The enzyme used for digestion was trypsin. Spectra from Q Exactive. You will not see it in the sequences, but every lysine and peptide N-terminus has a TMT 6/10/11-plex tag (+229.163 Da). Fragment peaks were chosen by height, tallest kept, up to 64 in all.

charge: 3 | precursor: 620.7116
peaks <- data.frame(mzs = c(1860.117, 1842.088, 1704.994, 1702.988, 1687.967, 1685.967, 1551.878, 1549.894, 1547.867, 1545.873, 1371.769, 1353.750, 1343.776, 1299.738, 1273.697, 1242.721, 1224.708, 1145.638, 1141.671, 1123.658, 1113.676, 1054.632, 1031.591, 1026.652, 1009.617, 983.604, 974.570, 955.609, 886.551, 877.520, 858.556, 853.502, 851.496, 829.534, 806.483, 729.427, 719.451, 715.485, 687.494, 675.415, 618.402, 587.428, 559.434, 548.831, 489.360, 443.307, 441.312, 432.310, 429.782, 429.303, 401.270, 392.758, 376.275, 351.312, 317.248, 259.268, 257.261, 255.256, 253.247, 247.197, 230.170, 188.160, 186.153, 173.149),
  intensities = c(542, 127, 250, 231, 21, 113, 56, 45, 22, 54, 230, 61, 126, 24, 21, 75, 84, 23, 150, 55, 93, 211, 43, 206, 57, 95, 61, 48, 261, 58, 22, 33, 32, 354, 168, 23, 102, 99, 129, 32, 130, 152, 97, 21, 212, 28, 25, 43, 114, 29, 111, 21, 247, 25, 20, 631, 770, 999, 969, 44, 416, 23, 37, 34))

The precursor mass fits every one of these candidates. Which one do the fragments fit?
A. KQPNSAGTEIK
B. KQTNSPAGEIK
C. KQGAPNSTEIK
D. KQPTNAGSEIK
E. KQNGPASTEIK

E, that is, KQNGPASTEIK. How many b and y ions does each candidate match? 11 for A, 10 for B, 13 for C, 9 for D and 19 for E.

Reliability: secure, 99%
Annotation: tag ion 230.170; y1 376.275; y2 489.360; a1 559.434; b1 587.428; y3 618.402; a2 687.494; b2 715.485; y4 719.451; y5 806.483; b3 829.534; a4 858.556; y6 877.520; b4 886.551; a5 955.609; y7 974.570; b5 983.604; a6 1026.652; y8 1031.591; b6 1054.632; a7 1113.676; b7-H2O 1123.658; b7 1141.671; y9 1145.638; b8-H2O 1224.708; b8 1242.721; y10 1273.697; a9 1343.776; b9-H2O 1353.750; b9 1371.769; prec 1860.117